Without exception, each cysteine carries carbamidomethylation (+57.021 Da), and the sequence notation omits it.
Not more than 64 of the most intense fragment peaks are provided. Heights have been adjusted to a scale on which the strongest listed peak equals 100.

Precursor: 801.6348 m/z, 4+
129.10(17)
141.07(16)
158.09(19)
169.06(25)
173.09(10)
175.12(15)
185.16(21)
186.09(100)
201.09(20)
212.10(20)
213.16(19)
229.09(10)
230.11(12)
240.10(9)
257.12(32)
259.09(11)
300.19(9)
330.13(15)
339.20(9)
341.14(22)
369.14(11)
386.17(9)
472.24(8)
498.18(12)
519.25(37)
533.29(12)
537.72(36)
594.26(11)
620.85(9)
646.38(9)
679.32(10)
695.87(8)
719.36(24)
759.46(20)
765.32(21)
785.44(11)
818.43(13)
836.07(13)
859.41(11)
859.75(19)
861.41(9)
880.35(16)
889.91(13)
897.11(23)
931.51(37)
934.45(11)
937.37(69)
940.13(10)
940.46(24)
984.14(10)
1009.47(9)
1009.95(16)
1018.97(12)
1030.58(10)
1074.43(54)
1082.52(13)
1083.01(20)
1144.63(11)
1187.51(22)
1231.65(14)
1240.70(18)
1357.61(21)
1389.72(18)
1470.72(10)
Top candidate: ANAEELANNLKQEGHNLGLLHGDMDQSER (0.99)
PTMs: none
Formula: C131H211N43O49S
From protein: ATP-dependent RNA helicase DDX42 (DDX42, Q86XP3)
Location: 509-537
Order taken from the database: A1-N2, A7-L10, K11-E13, H15-L17, G18-L19, M24-D25, Q26-E28
Fragment assignments: y1 at 175.12, y4 at 519.25, y6 at 765.32, y7 at 880.35, y8 at 937.37, y9 at 1074.43, y9^2 at 537.72, y10 at 1187.51, y10^2 at 594.26, y12 at 1357.61, y12^2 at 679.32, y15^2 at 861.41, y16^2 at 889.91, y19^2 at 1082.52, y23^3 at 859.41, y24^3 at 897.11, y25^3 at 940.13, b2 at 186.09, b3 at 257.12, b4 at 386.17, y18-H2O^2 at 1009.47, y18-NH3^2 at 1009.95, b2-NH3 at 169.06, b3-NH3 at 240.10, b4-NH3 at 369.14, b5-NH3 at 498.18, a2 at 158.09, int AE-CO at 173.09, int AE at 201.09, int NN at 229.09, int EE at 259.09, int AEE at 330.13, y23^3 13C at 859.75, y25^3 13C at 940.46, y19^2 13C at 1083.01

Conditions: The material is from Homo sapiens. Conditions of this sample: clinical group: histologically normal; time: fetal; material: ovary; extract: basic reversed-phase peptide fractionation; method: basic reversed-phase fractionation, LTQ Orbitrap Elite; fraction: 24. Proteins were digested with trypsin. MS/MS fragmentation: HCD.